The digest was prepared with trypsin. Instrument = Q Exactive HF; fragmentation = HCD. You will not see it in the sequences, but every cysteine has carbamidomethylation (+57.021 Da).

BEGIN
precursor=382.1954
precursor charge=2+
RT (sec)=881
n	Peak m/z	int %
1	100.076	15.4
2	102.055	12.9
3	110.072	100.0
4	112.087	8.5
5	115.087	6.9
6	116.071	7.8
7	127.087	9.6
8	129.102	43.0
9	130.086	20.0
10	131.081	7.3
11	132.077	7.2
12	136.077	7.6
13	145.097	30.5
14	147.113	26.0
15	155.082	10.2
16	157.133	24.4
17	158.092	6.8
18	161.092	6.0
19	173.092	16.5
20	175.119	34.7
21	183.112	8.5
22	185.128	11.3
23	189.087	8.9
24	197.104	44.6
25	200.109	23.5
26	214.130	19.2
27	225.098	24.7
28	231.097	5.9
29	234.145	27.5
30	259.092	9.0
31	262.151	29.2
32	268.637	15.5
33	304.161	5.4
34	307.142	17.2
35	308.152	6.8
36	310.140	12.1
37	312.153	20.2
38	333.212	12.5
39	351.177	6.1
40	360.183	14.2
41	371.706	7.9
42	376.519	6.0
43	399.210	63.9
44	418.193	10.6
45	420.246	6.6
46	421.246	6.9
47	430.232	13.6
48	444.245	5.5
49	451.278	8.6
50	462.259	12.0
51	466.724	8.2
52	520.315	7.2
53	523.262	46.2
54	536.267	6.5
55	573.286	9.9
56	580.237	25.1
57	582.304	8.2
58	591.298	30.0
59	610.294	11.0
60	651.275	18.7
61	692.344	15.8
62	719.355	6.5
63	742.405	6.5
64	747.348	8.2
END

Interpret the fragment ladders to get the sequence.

Precursor: m/z 382.1954; charge: 2+; neutral mass: 762.376 Da.

We read the y series from the C-terminus, starting from water plus a proton (19.018):
y1 147.113: +128.095 = K
y2 234.145: +87.032 = S
y3 333.212: +99.067 = V
y4 462.259: +129.047 = E
y5 591.298: +129.039 = E
y6 692.344: +101.046 = T
From the last y ion to the whole peptide (MH+): 71.04 = A

Match: ATEEVSK, calculated mass 762.376 Da.

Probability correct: 99%
Peak annotations: 129.102: y1-H2O; 145.097: a2; 591.298: y5; 234.145: y2; 147.113: y1; 130.086: y1-NH3; 173.092: b2; 692.344: y6; 102.055: imm. E; 333.212: y3; 462.259: y4; 155.082: b2-H2O; 573.286: y5-H2O; 444.245: y4-H2O